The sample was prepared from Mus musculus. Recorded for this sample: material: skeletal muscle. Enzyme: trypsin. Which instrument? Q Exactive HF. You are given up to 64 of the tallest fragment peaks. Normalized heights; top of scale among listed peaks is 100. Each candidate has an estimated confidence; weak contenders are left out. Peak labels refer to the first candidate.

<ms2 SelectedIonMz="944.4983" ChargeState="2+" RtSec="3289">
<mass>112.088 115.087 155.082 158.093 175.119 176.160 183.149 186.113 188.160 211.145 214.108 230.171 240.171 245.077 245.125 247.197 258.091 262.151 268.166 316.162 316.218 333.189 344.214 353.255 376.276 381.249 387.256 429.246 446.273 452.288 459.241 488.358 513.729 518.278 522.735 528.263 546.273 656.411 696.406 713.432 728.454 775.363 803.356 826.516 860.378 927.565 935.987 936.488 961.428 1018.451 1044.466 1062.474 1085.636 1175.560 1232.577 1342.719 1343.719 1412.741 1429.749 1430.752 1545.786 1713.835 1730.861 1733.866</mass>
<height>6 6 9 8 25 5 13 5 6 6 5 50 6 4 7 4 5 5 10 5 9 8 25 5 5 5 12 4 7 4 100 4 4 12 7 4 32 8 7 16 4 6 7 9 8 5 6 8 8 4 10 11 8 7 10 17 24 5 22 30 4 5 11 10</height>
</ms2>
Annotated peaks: y1 +R (175.119), y2 +S (262.151), y3 +A (333.189), y4 +L (446.273), y6 +PI (656.411), y7 +G (713.432), y8 +I (826.516), y9 +T (927.565), y11 +GT (1085.636), y13 +PC(cam) (1342.719), y14 +S (1429.749), b1 +(tmt)-N (344.214), b2 +D (459.241), b3 +S (546.273), b5 +PC(cam) (803.356), b6 +G (860.378), b7 +T (961.428), b8 +T (1062.474), b9 +I (1175.560), b10 +G (1232.577), y1-NH3 (158.093), y2-NH3 (245.125), y3-NH3 (316.162), y4-NH3 (429.246), y7-NH3 (696.406), b3-H2O (528.263), b8-H2O (1044.466), a1 (316.218), a3 (518.278), a5 (775.363), precursor-NH3^2 (935.987), internal GP (155.082), internal PI-CO (183.149), internal PI (211.145), internal PC(cam) (258.091), internal IGP (268.166), internal IGPI (381.249), immonium R-NH3 (112.088), intact tag (230.171), precursor-NH3^2 isotope (936.488), y13 isotope (1343.719), y14 isotope (1430.752)
Top hit: (tmt)-NDSPC(cam)GTTIGPILASR (99%)
Modified residues: a TMT 6/10/11-plex tag on the N-terminus and carbamidomethylation on C5
Theoretical neutral mass: 1886.9723 Da
Share of listed intensity explained: 82%
Cleavages seen: 13 of 15
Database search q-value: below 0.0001
Observed mass: 1886.982 Da